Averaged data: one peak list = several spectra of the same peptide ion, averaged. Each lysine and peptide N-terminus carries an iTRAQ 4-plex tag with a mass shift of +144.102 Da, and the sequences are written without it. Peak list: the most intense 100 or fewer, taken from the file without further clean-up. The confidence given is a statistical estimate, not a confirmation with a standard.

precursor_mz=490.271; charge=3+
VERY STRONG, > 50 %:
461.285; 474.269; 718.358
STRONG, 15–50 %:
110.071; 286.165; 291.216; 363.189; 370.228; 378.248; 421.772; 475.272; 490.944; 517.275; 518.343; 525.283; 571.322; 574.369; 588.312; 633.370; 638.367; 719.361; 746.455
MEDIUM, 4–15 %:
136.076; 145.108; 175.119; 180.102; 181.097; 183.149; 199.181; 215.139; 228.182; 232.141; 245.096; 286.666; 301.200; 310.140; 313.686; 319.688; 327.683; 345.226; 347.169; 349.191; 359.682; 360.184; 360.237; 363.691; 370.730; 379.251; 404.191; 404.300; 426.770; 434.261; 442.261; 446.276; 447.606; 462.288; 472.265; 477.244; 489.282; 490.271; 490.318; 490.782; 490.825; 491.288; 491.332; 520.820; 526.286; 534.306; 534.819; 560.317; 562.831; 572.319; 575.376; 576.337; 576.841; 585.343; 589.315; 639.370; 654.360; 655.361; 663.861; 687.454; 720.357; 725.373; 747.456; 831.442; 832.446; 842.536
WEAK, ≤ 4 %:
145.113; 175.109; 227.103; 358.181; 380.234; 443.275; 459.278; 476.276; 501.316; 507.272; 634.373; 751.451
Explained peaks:
291.22  y(1)
378.25  y(2)
525.28  y(3)
638.37  y(4)
319.69  y(4)^2+
751.45  y(5)
232.14  b(1)
345.23  b(2)
474.27  b(3)
571.32  b(4)
718.36  b(5)
831.44  b(6)
360.24  y(2)-18
461.29  y(3)-64
507.27  y(3)-18
574.37  y(4)-64
687.45  y(5)-64
654.36  b(5)-64
446.28  a(3)
490.27  precursor^3+
358.18  int(PM(ox)I)
145.11  intact tag
379.25  y(2) iso1
462.29  y(3)-64 iso1
475.27  b(3) iso1
476.28  b(3) iso2
526.29  y(3) iso1
572.32  b(4) iso1
575.38  y(4)-64 iso1
639.37  y(4) iso1
655.36  b(5)-64 iso1
719.36  b(5) iso1
720.36  b(5) iso2
832.45  b(6) iso1
Peptide call: SIEPM(ox)IIM(ox)SK
Chance of being right: 99%
Alternatives: none
Modifications: oxidation on M5 and oxidation on M8; Monoisotopic mass: 1467.7921 Da; Intensity explained: 49%; Backbone bonds with an ion: 9 of 9

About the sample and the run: The origin of the sample is Plasmodium falciparum. Ion dissociation was performed by HCD.